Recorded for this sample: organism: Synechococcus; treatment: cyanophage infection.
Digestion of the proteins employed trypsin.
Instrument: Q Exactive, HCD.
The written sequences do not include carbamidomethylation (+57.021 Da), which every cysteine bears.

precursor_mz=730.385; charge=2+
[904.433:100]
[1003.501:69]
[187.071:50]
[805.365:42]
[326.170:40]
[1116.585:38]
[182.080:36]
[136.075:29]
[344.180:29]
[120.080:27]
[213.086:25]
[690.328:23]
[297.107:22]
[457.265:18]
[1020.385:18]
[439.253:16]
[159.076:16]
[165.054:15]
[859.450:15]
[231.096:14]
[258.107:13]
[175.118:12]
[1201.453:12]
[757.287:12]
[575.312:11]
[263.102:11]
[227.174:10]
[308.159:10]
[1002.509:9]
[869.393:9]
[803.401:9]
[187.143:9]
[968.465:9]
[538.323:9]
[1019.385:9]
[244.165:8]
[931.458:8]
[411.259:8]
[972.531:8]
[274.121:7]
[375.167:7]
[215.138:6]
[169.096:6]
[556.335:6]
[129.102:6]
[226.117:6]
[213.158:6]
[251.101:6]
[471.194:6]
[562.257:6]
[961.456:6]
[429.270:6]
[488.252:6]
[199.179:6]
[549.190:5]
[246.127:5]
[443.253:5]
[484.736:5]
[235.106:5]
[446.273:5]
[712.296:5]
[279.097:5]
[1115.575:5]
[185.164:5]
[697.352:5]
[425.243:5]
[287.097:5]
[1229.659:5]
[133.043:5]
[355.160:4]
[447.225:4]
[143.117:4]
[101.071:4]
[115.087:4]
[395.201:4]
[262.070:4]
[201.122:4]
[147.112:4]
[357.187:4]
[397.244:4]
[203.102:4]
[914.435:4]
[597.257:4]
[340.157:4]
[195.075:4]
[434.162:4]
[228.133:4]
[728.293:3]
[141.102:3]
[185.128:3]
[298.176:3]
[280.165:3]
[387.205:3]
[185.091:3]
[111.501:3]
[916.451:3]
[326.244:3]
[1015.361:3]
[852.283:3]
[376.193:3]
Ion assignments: AS internal = 159.076, y1 = 175.118, LV-28 internal = 185.164, TI-28 internal = 187.143, IL-28 internal = 199.179, SI internal = 201.122, a2 = 203.102, b2-18 = 213.086, LV internal = 213.158, TI internal = 215.138, IL internal = 227.174, b2 = 231.096, b3-18 = 326.170, ILV internal = 326.244, b3 = 344.180, a4 = 429.270, b4-18 = 439.253, y4 = 446.273, b4 = 457.265, b5-18 = 538.323, b5 = 556.335, y5 = 575.312, y7 = 805.365, y8 = 904.433, y9 = 1003.501, y10 = 1116.585, y11 = 1229.659
Best candidate: ETILVVDDEASIR
Probability: 99%
Molecular formula: C62H106N16O24 | Calculated monoisotopic mass: 1458.7566 Da | Explained intensity: 46%